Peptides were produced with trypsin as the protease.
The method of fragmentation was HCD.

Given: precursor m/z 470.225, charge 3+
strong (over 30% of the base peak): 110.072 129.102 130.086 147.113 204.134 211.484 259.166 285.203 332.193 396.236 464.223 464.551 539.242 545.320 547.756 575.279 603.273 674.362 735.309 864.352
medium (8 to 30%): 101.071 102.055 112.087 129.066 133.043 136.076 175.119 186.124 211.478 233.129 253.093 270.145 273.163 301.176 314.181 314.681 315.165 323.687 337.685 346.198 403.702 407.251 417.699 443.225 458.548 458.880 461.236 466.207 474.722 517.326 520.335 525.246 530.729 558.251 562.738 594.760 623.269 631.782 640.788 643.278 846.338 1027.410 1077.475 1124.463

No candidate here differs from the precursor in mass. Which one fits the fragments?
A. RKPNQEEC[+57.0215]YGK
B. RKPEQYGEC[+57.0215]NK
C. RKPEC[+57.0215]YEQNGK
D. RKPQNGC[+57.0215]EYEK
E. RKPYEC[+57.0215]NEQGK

Answer: E
Match counts for b and y ions: 8 for A, 6 for B, 10 for C, 6 for D and 21 for E.

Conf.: 99%
Labelled peaks:
  101.071 Imm-Q
  102.055 Imm-E
  112.087 Imm-R-NH3
  129.102 y1-H2O
  130.086 y1-NH3
  133.043 Imm-C(cam)
  136.076 Imm-Y
  147.113 y1
  186.124 y2-H2O
  204.134 y2
  273.163 b4^2+
  285.203 b2
  314.181 y3-H2O
  315.165 y3-NH3
  332.193 y3
  337.685 b5^2+
  417.699 b6^2+
  443.225 y4-H2O
  461.236 y4
  464.223 p-H2O^3+
  464.551 p-NH3^3+
  466.207 b7-NH3^2+
  474.722 b7^2+
  517.326 a4
  530.729 b8-NH3^2+
  539.242 b8^2+
  545.320 b4
  558.251 y5-NH3
  562.738 y9^2+
  575.279 y5
  594.760 b9-NH3^2+
  603.273 b9^2+
  623.269 b10-NH3^2+
  631.782 b10^2+
  674.362 b5
  735.309 y6
  846.338 y7-H2O
  864.352 y7
  1027.410 y8
  1077.475 b8
  1124.463 y9